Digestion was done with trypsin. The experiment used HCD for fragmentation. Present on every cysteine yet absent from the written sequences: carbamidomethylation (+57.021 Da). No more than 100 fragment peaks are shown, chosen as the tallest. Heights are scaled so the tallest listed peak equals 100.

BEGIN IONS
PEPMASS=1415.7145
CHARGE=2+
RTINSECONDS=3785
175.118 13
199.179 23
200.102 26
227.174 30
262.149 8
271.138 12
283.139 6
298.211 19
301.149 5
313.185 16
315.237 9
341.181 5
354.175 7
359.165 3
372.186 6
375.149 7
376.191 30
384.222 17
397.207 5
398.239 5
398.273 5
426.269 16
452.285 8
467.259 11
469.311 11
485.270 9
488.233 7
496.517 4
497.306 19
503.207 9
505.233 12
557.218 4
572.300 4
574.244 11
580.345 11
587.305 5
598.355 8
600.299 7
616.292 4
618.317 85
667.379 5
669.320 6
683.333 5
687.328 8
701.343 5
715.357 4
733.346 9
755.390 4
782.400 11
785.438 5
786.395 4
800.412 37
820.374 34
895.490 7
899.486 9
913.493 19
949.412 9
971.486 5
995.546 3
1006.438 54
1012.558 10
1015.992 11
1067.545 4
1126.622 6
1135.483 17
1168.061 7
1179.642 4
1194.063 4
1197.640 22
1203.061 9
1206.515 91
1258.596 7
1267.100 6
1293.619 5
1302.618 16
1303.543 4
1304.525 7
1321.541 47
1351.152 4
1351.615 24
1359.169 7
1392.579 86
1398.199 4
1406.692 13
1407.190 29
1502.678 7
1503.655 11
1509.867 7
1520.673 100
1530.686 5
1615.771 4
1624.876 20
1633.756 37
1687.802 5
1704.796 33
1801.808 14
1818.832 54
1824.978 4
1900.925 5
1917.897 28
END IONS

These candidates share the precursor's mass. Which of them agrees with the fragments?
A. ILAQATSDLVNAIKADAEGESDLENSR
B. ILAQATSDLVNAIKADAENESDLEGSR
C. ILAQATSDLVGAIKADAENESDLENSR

A = ILAQATSDLVNAIKADAEGESDLENSR.

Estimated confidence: confident
Explained peaks: y1+ = 175.118, y2+ = 262.149, y3+ = 376.191, y4+ = 505.233, y5+ = 618.317, y6+ = 733.346, y7+ = 820.374, y8+ = 949.412, y9+ = 1006.438, y10+ = 1135.483, y11+ = 1206.515, y12+ = 1321.541, y13+ = 1392.579, y14+ = 1520.673, y15+ = 1633.756, y16+ = 1704.796, y17+ = 1818.832, y18+ = 1917.897, y19++ = 1015.992, y23++ = 1203.061, y24++ = 1267.100, y25++ = 1302.618, y26++ = 1359.169, b2+ = 227.174, b3+ = 298.211, b4+ = 426.269, b5+ = 497.306, b6+ = 598.355, b8+ = 800.412, b9+ = 913.493, b10+ = 1012.558, b12+ = 1197.640, b15+ = 1509.867, b16+ = 1624.876, b18+ = 1824.978, y3-NH3+ = 359.165, y12-H2O+ = 1303.543, y12-NH3+ = 1304.525, y14-H2O+ = 1502.678, y14-NH3+ = 1503.655, y17-NH3+ = 1801.808, y23-H2O++ = 1194.063, y24-NH3++ = 1258.596, y25-H2O++ = 1293.619, b6-H2O+ = 580.345, b7-H2O+ = 667.379, b8-H2O+ = 782.400, b9-H2O+ = 895.490, b10-NH3+ = 995.546, b12-H2O+ = 1179.642, a2+ = 199.179, a4+ = 398.273, a5+ = 469.311, precursor-H2O++ = 1406.692, precursor-NH3++ = 1407.190, int AQ = 200.102, int AQA = 271.138, int QAT-H2O = 283.139, int QAT = 301.149, int LAQ = 313.185, int AQAT = 372.186, int ATSD = 375.149, int LAQA = 384.222, int LVNA = 398.239